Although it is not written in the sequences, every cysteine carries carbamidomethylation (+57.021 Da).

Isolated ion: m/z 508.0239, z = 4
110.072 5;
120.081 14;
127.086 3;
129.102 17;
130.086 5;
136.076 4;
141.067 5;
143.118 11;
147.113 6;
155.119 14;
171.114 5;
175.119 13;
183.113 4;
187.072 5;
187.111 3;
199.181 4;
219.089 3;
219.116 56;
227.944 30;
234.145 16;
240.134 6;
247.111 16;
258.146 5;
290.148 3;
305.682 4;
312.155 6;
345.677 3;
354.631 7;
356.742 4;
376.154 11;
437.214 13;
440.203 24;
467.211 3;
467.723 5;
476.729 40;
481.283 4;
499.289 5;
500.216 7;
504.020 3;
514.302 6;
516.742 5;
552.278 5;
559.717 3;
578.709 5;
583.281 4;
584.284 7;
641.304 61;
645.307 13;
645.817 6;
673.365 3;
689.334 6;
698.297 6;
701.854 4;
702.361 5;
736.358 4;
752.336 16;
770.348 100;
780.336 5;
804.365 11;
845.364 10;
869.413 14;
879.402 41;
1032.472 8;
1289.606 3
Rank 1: KGAEKLLGSLDIDHNQYK
Posterior probability: 90%
Mods: none
Molecular formula: C89H145N25O29
Calculated mass: 2028.0640 Da
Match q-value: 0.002
Fragment assignments: 147.11 y1; 552.28 y4; 689.33 y5; 804.37 y6; 1032.47 y8; 516.74 y8++; 1289.61 y11; 645.31 y11++; 701.85 y12++; 514.30 b5; 129.10 y1-H2O; 130.09 y1-NH3; 240.13 b3-NH3; 120.08 b3-H2O++; 305.68 b6-NH3++; 110.07 imm H; 136.08 imm Y; 702.36 y12++ isotope

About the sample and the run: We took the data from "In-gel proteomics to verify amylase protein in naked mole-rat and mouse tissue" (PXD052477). Organisms in this study: Mus musculus and Heterocephalus glaber. The study asks how naked mole-rat hearts handle glycogen under anoxia and whether amylase protein is present in naked mole-rat and mouse organs. Heart, liver and brain homogenates from both species were separated by SDS-PAGE, and bands in the expected amylase size ranges were excised and analysed by proteomics to verify amylase. Sample details: extract: in-gel tryptic digest. Protein digestion was performed with trypsin. Fragment spectra were generated by HCD and measured on Orbitrap Exploris 480.